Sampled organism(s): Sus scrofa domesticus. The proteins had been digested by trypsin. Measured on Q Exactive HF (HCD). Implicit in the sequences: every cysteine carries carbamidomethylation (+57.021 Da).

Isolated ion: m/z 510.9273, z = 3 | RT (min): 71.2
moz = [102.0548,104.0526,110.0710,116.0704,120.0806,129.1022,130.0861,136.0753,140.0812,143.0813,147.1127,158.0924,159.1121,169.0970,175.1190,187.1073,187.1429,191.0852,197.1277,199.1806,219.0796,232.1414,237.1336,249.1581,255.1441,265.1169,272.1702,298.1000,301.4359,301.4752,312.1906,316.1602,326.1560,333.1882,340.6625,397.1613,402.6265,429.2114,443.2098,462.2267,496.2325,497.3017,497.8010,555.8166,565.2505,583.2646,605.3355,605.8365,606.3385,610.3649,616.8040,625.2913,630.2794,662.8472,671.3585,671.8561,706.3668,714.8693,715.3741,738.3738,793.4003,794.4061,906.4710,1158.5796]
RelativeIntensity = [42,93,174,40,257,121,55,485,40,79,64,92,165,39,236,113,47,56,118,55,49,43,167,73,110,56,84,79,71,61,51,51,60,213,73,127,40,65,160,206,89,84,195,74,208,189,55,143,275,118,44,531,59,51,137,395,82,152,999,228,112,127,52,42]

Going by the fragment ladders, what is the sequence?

The neutral mass of the precursor (m/z 510.9273, 3+) is 1529.760 Da.

y-ion ladder, read starting at the C-terminus, from H2O plus a proton (19.018):
y1 175.1190: +156.1012 = R
y2 232.1414: +57.0224 = G
y3 333.1882: +101.0468 = T
y4 462.2267: +129.0385 = E
y5 625.2913: +163.0646 = Y
y6 738.3738: +113.0825 = L/I
Mass difference, last y ion to MH+: 792.39 = a gap (residues unknown)

Take a proton (1.007) as the start and read the b series from the N-terminus:
b2 237.1336: +236.1263 = tentatively H + V, order unknown
b3 397.1613: +160.0277 = C(+57.02)
b4 496.2325: +99.0712 = V
b5 583.2646: +87.0321 = S
b7 793.4003: +210.1357 = tentatively L/I + P, order unknown
b8 906.4710: +113.0707 = L/I

So far the sequence reads (236.1263 Da)CVS(210.1357 Da)LYETGR, with masses in place of the unread parts. Leu and Ile weigh the same, so both are written L.

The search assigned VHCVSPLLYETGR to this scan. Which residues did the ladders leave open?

The gap of 236.1263 is VH, calculated 236.127.
The gap of 210.1357 is PL, calculated 210.137.
Peptide mass: 1529.766 Da (calculated).

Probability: 99%
Fragment matches: 625.2913 = y5 | 136.0753 = immonium Y | 175.1190 = y1 | 738.3738 = y6 | 333.1882 = y3 | 565.2505 = b5-H2O | 462.2267 = y4 | 583.2646 = b5 | 110.0710 = immonium H | 237.1336 = b2 | 397.1613 = b3 | 793.4003 = b7 | 158.0924 = y1-NH3 | 496.2325 = b4 | 340.6625 = b6++ | 906.4710 = b8 | 316.1602 = y3-NH3 | 232.1414 = y2 | 102.0548 = immonium E